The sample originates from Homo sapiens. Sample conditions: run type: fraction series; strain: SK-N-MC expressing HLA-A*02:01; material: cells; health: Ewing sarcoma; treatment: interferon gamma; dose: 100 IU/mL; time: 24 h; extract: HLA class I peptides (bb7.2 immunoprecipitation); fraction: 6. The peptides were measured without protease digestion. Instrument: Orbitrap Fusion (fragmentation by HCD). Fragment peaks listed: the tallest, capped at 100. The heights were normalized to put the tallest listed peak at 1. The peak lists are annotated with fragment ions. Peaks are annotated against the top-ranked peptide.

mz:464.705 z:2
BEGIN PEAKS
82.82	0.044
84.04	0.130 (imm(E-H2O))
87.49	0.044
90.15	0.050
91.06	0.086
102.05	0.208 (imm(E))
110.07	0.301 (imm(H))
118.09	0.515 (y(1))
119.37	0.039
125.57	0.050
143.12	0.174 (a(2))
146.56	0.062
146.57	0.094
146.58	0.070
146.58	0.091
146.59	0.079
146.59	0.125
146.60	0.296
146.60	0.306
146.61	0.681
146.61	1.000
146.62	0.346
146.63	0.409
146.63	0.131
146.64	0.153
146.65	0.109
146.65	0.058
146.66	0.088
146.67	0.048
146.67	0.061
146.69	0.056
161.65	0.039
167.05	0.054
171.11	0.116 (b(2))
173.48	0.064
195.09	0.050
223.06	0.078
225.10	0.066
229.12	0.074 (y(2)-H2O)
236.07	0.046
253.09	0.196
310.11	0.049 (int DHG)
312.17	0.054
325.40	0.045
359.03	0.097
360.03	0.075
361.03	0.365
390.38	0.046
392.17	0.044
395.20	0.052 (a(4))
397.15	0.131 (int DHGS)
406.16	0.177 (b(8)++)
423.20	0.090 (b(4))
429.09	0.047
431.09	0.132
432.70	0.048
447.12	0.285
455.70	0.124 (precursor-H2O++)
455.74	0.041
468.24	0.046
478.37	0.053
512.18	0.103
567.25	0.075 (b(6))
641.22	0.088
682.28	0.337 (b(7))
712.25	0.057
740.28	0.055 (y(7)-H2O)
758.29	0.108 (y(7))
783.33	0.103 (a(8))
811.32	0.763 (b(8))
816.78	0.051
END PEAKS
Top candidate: AVDHGSDEV
Estimated probability: 95%
Alternatives: none found
Theoretical neutral mass: 927.3934 Da | Matched intensity: 34% | Bond coverage: 5 of 8 | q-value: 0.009 | Precursor neutral mass: 927.395 Da | Order not fixed by the main ion series: A1-V2, D3-H4, G5-S6